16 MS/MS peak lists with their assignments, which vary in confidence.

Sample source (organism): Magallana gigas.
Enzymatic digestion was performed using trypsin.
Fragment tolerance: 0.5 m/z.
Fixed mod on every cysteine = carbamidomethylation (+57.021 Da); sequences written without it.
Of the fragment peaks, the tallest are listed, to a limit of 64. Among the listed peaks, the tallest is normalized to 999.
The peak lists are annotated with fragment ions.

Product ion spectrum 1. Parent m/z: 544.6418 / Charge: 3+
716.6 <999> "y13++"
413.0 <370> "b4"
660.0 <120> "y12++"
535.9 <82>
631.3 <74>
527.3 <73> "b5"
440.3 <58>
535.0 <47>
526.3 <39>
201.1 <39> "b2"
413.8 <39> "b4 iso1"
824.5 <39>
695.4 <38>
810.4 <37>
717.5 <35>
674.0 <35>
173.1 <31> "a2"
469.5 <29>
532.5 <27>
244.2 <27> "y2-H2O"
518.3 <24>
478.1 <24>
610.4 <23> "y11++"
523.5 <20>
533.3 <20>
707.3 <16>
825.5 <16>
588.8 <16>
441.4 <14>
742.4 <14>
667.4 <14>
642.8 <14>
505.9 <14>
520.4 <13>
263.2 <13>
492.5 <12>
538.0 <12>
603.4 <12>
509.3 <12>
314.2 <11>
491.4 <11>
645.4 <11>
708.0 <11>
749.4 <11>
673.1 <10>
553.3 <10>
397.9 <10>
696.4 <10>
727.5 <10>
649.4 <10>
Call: TVIVNMSEIAKALSR (80%); or other (20%)

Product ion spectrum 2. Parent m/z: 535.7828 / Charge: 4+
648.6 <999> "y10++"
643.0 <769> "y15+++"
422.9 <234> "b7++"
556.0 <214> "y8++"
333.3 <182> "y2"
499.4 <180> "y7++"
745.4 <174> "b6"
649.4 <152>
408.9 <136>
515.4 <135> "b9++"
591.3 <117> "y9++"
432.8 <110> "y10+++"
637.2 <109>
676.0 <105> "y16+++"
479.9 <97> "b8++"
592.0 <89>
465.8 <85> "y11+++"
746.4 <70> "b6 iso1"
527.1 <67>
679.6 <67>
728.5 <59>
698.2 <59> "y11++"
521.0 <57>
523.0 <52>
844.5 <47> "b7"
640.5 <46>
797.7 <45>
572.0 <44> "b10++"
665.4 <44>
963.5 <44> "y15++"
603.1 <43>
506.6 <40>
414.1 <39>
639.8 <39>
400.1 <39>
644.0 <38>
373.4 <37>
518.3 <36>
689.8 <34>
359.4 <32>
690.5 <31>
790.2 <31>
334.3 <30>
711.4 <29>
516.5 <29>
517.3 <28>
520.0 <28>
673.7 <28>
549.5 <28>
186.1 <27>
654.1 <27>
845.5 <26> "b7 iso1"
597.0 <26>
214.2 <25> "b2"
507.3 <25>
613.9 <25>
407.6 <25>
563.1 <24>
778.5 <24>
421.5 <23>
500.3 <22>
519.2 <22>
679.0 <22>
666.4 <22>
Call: NVRPDYVNAIWHIIDWK via the M+1 peak (80%); or other (20%)

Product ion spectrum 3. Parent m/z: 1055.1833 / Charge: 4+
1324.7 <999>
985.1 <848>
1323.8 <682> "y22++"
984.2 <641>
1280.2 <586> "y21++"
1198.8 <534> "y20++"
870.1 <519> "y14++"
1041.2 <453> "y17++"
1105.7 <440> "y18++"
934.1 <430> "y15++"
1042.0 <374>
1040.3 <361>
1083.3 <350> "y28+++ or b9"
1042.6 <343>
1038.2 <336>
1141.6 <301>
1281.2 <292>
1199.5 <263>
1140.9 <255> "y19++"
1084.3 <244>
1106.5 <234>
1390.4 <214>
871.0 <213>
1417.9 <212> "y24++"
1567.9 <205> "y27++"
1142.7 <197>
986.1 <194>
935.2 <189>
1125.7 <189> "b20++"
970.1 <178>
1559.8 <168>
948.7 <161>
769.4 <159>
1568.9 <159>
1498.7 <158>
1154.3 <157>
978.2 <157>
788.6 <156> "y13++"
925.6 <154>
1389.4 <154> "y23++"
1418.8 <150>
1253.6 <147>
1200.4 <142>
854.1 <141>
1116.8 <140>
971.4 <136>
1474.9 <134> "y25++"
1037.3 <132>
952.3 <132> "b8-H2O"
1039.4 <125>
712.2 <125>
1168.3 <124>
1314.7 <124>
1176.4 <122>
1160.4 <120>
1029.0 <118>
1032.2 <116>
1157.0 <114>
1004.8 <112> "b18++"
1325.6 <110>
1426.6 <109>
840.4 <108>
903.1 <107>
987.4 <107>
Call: EHESEENDIGENGMSYDAELTQYENAEDMARPEEER via the M+1 peak (30%); or EHESEEN[+0.9840]DIGENGMSYDAELTQYENAEDMARPEEER (25%); or EHESEENDIGEN[+0.9840]GMSYDAELTQYENAEDMARPEEER (20%); or other (25%)

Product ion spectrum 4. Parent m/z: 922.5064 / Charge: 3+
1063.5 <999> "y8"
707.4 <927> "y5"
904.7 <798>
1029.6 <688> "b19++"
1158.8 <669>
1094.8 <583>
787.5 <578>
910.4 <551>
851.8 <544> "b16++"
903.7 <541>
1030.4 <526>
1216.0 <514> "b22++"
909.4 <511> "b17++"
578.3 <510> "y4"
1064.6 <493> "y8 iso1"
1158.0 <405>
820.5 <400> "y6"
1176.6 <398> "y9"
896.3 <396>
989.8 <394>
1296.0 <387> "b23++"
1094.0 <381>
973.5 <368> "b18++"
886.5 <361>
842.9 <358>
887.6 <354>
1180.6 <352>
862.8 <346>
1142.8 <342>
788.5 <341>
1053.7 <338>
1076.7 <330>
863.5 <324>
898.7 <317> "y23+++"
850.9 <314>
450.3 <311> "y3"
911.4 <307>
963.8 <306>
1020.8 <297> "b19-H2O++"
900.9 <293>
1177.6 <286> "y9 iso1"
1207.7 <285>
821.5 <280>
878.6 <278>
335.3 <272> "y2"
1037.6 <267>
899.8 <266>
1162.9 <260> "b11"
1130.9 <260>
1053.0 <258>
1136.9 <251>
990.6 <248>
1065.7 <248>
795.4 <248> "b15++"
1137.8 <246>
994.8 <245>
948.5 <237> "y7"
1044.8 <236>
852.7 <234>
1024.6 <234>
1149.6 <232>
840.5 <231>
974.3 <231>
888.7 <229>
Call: AKLPTPELAQLLISLLDQLEQDCR via the M+1 peak (90%)
Calculated monoisotopic mass: 2763.4841 Da

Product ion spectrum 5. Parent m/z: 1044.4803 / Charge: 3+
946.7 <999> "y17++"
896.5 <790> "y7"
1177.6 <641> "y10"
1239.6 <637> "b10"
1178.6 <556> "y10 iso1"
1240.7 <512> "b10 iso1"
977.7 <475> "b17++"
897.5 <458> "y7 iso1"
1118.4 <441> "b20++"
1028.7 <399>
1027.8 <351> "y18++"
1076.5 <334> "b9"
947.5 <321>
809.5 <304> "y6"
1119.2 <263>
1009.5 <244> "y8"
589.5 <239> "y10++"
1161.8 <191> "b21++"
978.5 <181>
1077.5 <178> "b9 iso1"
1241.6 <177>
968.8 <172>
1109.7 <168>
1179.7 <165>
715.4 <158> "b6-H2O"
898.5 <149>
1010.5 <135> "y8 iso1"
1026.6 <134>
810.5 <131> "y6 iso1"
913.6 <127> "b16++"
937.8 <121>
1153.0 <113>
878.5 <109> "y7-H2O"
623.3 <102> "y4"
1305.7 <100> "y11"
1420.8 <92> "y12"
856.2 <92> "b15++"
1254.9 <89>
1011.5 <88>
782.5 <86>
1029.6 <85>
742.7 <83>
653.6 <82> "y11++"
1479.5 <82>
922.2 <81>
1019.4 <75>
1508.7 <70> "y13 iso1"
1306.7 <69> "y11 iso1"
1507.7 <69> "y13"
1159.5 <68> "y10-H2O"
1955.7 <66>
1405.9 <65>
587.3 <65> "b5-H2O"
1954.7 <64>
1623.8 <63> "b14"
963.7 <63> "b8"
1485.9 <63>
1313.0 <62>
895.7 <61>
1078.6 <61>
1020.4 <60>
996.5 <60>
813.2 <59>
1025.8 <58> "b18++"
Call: KSELFQDDIYPDTASDQPAISGEDWFR via the M+1 peak (75%); or KSELFQDDIYPDTASDQ[+0.9840]PAISGEDWFR (10%); or other (15%)

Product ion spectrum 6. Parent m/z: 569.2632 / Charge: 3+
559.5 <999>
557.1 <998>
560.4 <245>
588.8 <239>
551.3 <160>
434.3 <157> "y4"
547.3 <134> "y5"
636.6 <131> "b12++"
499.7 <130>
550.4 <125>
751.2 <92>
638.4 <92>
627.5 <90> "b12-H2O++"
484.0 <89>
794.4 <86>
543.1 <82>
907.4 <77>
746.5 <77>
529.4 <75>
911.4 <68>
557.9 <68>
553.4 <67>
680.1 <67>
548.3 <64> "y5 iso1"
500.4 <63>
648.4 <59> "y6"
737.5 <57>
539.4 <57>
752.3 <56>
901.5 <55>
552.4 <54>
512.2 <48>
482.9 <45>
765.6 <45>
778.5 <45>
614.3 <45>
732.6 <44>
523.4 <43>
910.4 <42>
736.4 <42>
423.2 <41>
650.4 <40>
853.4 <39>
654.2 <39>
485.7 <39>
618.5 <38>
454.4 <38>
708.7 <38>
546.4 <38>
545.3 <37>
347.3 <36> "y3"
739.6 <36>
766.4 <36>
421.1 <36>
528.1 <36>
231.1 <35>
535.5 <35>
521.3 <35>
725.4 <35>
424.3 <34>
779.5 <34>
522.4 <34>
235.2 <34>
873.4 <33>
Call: KSSFSGFNDSTLSDGR via the M+1 peak (60%); or KSSFSGFN[+0.9840]DSTLSDGR (10%); or other (30%)
A deamidated peptide is hard to tell from a heavier isotope of the unmodified one.

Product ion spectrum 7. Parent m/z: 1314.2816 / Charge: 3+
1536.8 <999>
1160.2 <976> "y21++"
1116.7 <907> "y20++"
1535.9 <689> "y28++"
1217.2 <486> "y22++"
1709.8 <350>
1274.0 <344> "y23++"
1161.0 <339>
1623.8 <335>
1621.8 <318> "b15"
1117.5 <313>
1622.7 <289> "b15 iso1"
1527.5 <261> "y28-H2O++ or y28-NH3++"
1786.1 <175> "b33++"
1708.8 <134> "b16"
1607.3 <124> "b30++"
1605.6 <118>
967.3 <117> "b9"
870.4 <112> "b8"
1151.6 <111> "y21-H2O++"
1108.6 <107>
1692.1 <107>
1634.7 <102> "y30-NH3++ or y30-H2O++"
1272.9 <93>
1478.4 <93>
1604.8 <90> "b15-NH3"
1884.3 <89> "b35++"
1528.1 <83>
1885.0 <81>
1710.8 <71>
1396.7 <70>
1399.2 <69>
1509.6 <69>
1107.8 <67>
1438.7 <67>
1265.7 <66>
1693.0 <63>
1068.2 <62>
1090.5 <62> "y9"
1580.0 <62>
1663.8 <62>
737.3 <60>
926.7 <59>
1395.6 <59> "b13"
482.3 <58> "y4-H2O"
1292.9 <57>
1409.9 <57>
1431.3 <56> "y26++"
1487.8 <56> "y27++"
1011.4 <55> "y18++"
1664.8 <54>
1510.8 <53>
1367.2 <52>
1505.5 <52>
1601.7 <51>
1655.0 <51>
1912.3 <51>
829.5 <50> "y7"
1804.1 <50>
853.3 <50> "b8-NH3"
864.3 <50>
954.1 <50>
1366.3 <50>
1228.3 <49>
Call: NQEGLNDVPLEGEILSPNAGTEGEEQ[+0.9840]EFNTLDEPVR (45%); or NQEGLNDVPLEGEILSPN[+0.9840]AGTEGEEQEFNTLDEPVR (25%); or NQEGLNDVPLEGEILSPNAGTEGEEQEFN[+0.9840]TLDEPVR (5%); or other (25%)
Same sequence; the site is what is uncertain.

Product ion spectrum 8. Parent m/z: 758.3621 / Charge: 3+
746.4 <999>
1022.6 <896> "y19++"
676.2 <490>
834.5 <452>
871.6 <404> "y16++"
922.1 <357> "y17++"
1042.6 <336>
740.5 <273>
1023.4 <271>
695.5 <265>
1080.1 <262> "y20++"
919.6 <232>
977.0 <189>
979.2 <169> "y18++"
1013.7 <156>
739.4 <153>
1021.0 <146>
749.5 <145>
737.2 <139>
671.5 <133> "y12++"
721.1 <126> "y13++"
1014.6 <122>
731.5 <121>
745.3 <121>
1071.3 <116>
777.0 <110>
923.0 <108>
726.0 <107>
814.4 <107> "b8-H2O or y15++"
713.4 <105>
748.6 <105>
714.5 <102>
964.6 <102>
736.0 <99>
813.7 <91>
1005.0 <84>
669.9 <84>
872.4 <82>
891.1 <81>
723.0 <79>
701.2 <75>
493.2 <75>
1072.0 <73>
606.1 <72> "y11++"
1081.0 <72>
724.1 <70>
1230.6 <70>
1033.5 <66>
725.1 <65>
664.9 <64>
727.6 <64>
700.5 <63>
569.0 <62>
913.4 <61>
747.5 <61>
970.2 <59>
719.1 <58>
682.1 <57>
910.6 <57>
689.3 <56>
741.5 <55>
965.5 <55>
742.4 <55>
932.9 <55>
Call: IDSNTDDAVMNVEAAHSEILK via the M+1 peak (90%)
Calculated monoisotopic mass: 2271.0689 Da

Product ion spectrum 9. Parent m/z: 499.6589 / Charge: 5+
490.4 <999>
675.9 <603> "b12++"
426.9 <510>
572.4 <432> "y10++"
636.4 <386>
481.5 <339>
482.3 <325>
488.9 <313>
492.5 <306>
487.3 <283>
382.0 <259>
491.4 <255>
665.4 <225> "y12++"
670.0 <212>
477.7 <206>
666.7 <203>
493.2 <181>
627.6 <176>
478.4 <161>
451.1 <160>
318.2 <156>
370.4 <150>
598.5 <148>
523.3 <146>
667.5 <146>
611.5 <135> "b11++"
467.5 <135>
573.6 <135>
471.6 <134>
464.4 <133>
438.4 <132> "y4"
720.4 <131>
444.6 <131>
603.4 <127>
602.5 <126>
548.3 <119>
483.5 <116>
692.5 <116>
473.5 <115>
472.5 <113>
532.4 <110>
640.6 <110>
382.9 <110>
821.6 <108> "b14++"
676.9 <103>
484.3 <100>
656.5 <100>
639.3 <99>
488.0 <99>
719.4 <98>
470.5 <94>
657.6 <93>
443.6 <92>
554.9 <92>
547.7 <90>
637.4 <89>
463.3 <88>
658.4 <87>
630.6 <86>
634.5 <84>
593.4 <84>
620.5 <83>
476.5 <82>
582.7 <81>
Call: EEIHKDVLVTGEYQLSDVPGHK via the M+1 peak (99%)
Calculated monoisotopic mass: 2492.2547 Da

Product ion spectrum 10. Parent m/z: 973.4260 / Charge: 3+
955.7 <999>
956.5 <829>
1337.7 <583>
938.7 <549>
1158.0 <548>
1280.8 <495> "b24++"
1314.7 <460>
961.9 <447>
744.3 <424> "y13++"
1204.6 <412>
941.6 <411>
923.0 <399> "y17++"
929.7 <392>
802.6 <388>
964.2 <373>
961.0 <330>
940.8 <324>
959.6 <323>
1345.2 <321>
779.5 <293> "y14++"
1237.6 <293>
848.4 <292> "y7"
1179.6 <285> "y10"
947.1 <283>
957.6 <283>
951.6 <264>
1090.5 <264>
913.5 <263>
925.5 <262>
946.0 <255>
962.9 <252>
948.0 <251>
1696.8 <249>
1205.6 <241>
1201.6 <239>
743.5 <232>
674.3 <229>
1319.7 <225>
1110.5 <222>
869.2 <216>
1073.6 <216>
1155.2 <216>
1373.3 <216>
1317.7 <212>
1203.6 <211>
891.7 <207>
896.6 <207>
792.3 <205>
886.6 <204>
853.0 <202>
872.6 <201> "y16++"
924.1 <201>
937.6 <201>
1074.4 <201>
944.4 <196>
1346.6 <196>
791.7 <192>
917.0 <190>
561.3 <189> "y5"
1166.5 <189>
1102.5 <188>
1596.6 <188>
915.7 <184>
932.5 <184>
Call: IVEADTSDDQTN[+0.9840]AAYSGSDETWMALAR (30%); or other (70%)

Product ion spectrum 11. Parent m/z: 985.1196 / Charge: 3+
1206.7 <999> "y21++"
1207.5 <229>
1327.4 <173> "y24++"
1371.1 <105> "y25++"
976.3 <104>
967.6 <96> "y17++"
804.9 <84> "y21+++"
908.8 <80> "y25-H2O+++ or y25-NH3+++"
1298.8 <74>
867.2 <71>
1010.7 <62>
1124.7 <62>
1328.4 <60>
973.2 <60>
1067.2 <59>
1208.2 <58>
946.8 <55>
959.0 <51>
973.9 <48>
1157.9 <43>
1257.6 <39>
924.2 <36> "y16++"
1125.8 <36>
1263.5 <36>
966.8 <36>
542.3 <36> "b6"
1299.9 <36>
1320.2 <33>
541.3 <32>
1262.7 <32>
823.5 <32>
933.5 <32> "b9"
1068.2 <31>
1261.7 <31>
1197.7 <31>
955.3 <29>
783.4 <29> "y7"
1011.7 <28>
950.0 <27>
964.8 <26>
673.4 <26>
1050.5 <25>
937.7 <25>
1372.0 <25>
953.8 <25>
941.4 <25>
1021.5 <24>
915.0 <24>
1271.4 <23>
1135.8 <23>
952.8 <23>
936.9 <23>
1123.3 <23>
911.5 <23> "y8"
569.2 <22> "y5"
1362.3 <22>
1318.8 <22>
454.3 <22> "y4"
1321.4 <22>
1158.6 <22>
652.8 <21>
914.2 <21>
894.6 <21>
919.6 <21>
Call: DPSGGQYDLSSLSLNDDN[+0.9840]YQTIDHVAK (50%); or DPSGGQYDLSSLSLNDDNYQ[+0.9840]TIDHVAK (15%); or DPSGGQYDLSSLSLN[+0.9840]DDNYQTIDHVAK (15%); or DPSGGQYDLSSLSLNDDNYQTIDHVAK via the M+1 peak (10%)

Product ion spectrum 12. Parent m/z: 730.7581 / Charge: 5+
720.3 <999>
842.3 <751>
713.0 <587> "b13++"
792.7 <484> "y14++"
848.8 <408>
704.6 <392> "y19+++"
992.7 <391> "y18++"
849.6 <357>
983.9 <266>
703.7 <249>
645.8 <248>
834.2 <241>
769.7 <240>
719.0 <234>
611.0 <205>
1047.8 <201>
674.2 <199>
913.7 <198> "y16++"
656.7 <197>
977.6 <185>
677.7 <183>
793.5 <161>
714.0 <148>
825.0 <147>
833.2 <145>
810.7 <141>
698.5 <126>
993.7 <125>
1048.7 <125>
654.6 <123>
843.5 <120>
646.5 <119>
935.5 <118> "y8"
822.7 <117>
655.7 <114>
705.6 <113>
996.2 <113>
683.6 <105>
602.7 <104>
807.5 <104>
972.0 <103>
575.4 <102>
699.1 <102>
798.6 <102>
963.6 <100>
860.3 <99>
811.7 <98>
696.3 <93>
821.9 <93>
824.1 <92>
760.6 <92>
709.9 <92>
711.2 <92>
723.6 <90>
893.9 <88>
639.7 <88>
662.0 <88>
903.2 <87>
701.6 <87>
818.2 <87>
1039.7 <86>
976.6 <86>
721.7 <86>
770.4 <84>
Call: ESIGHYHETLGEALQGTELEFSGLDIDFKGEVK via the M+1 peak (55%); or ESIGHYHETLGEALQ[+0.9840]GTELEFSGLDIDFKGEVK (15%); or other (30%)
A deamidated peptide is hard to tell from a heavier isotope of the unmodified one.

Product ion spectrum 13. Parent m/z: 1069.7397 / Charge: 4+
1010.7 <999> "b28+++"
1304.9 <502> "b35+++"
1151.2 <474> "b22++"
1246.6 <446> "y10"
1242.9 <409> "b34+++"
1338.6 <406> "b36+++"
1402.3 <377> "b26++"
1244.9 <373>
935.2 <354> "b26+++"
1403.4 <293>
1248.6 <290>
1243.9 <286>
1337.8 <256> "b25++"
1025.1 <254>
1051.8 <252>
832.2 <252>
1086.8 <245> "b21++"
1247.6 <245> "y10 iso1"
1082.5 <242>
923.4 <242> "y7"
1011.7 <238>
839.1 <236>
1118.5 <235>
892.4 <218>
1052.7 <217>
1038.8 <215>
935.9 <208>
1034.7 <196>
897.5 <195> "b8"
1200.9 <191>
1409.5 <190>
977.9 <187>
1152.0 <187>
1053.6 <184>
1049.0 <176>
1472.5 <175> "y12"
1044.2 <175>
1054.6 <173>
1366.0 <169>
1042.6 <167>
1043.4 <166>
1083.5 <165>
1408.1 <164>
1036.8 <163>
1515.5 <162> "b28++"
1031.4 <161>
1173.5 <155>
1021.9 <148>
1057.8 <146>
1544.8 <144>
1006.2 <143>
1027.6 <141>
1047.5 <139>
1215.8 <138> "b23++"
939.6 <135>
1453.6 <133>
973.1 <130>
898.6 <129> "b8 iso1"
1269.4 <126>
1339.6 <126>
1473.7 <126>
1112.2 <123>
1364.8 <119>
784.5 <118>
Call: NNKPGEQEEIIEPVAAGGPKIEEEDEPEPPEPFEWTED via the M+1 peak (70%); or NN[+0.9840]KPGEQEEIIEPVAAGGPKIEEEDEPEPPEPFEWTED (5%); or N[+0.9840]NKPGEQEEIIEPVAAGGPKIEEEDEPEPPEPFEWTED (5%); or other (20%)
A deamidated peptide is hard to tell from a heavier isotope of the unmodified one.

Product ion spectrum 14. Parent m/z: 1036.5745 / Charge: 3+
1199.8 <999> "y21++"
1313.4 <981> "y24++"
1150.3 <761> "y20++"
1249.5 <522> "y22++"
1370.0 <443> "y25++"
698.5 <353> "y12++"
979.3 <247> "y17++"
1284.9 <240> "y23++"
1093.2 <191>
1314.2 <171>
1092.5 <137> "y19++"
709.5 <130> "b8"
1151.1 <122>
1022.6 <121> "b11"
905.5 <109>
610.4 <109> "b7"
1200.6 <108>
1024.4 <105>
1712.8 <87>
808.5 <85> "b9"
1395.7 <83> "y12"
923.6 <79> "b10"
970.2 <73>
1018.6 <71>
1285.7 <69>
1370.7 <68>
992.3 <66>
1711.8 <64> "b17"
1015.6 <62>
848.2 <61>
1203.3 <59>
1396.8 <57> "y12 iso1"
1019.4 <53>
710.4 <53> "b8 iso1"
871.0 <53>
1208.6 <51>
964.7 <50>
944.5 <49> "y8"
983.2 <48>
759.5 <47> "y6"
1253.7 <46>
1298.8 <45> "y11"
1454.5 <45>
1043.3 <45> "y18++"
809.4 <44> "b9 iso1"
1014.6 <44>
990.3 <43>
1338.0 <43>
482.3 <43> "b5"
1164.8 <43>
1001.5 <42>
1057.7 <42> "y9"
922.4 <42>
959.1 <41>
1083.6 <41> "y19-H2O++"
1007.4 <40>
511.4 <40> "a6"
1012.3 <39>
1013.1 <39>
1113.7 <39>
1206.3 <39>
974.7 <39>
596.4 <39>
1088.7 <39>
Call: VVAVIGAVVDVQFDDALPQILNALEVKDR via the M+1 peak (80%); or VVAVIGAVVDVQ[+0.9840]FDDALPQILNALEVKDR (10%)
A deamidated peptide is hard to tell from a heavier isotope of the unmodified one.

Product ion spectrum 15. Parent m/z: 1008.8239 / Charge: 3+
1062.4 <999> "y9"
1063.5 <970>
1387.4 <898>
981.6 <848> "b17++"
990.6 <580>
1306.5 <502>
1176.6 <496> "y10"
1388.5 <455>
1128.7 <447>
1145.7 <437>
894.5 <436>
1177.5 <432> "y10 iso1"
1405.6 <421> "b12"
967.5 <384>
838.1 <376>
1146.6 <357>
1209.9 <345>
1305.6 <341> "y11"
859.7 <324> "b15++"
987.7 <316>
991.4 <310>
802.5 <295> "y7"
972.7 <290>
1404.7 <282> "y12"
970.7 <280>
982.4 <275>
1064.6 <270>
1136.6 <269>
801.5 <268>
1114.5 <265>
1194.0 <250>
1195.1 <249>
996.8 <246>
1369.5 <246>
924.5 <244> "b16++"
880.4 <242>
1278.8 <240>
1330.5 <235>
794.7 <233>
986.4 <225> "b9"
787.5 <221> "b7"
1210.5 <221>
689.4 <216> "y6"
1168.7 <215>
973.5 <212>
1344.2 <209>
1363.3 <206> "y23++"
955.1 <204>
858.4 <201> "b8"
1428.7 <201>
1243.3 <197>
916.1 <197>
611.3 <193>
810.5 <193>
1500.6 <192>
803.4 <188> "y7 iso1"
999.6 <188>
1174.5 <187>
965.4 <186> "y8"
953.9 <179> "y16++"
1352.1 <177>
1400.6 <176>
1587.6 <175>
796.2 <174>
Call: LGKPDEFAQMCQTIVENPYLNGETIR via the M+1 peak (85%); or other (15%)
Calculated monoisotopic mass: 3022.4528 Da

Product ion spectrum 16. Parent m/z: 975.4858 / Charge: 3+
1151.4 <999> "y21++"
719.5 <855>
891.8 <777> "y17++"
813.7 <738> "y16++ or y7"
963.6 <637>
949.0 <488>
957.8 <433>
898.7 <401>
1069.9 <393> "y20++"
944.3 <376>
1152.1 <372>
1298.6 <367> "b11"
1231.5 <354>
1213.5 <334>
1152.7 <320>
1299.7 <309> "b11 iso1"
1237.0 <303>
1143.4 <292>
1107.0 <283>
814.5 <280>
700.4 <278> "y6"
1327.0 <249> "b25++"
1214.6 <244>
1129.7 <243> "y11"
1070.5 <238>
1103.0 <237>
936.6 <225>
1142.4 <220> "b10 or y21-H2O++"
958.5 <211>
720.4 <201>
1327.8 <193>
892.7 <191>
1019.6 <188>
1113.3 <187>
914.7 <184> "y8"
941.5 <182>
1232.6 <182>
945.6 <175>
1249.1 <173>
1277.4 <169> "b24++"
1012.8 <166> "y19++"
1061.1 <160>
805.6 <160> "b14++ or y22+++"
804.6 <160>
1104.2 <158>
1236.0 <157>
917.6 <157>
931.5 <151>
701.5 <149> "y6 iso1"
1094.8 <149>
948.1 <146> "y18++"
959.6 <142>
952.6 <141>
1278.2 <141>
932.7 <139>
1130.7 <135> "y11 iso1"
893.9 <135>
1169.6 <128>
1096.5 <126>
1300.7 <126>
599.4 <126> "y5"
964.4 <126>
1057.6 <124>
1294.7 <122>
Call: SSYDGIYNEIRPDVNAGGTTLTEVVPR via the M+1 peak (55%); or SSYDGIYN[+0.9840]EIRPDVNAGGTTLTEVVPR (20%); or SSYDGIYNEIRPDVN[+0.9840]AGGTTLTEVVPR (10%); or other (15%)